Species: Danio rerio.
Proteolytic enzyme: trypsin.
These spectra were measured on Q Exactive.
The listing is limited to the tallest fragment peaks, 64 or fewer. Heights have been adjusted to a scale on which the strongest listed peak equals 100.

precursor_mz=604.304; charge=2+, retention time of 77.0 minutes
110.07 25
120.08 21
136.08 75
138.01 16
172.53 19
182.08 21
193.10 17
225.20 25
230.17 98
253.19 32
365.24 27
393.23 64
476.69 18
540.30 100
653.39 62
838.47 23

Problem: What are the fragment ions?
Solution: y1 = 182.08; b1 = 393.23; b2 = 540.30; b3 = 653.39; b5 = 838.47; a1 = 365.24; imm. F = 120.08; imm. Y = 136.08; whole tag = 230.17

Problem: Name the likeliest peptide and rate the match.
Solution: [+229.1629]-YFIQGMGY, 99%

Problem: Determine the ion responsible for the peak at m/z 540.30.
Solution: m/z 540.30 corresponds to b2, i.e. the first 2 residues (YF), charge 1+.